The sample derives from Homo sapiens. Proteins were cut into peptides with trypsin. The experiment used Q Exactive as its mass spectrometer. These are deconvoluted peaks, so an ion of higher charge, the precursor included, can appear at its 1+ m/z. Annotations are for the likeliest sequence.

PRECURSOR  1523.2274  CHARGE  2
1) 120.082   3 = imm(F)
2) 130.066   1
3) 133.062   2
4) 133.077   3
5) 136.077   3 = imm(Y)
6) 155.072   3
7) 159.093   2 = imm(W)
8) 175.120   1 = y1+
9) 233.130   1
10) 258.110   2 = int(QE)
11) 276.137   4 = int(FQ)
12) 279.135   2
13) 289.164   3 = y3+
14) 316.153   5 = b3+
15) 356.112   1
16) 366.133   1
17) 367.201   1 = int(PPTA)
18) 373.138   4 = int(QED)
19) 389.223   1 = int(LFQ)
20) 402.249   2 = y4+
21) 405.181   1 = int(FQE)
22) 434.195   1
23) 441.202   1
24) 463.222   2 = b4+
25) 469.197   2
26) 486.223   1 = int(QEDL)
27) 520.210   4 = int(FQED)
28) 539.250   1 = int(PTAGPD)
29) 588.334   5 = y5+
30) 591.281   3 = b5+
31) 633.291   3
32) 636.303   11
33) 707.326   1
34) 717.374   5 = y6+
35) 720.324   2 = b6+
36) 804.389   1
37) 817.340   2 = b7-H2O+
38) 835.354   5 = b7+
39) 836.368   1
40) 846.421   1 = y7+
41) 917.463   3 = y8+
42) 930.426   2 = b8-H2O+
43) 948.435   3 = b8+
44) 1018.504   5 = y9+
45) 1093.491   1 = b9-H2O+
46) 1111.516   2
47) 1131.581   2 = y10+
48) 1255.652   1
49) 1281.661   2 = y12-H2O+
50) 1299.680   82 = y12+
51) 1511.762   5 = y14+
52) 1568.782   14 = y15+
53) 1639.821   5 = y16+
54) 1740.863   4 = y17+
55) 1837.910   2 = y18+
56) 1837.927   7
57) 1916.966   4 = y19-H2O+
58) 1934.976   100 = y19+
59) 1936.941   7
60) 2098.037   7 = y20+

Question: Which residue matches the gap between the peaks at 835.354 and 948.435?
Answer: Gap 113.081: leucine or isoleucine (L/I), residue mass 113.084.

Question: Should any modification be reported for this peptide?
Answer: No, there is none to report.

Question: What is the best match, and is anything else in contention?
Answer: SDLFQEDLYPPTAGPDPALTAEEWLGGR 0.99